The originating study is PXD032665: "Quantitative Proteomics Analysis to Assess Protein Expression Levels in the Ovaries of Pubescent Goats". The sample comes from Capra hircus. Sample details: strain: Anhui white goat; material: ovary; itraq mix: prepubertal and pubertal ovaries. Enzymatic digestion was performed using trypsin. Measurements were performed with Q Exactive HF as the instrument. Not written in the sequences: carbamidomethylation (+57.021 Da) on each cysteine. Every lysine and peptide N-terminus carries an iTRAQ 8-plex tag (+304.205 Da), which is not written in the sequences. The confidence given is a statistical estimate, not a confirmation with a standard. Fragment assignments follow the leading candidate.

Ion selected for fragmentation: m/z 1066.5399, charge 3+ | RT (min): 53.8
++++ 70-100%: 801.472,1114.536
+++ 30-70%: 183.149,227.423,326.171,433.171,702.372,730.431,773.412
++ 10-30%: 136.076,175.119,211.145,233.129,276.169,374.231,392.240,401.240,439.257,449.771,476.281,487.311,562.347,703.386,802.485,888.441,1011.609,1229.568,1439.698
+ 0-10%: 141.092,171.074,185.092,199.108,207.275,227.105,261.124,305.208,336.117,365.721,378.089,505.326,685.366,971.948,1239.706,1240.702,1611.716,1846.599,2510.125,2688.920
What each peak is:
1114.536: y10
801.472: b6
773.412: y7
183.149: int(PI-CO)
702.372: y6
730.431: b5
433.171: int(PYGD)
326.171: int(DPI)
562.347: b3
1011.609: b8
233.129: int(PY-CO)
392.240: b1
211.145: int(PI)
1439.698: y13
136.076: Y immonium
888.441: y8
175.119: y1
487.311: b2-H2O
1229.568: y11
476.281: y4
276.169: y2
505.326: b2
185.092: int(SP)
1240.702: b10 M+1
1239.706: b10
261.124: int(PY)
336.117: int(YGD)
Proposed sequence: SLGPAAPIIDSPYGDPIDPEDAPESITR [almost certain]
Modifications: only the fixed ones
Formula: C134[13C]7H221N34[15N]O49
Calculated mass: 3196.6083 Da
Error: -3.2 ppm
Matched intensity: 76%
Cleavages seen: 16 of 27
Precursor neutral mass: 3196.598 Da
Order not shown by the fragments: P4-A5, P7-I8, I9-D10, S11-D15, P16-I17, P19-E20, P23-E24, S25-I26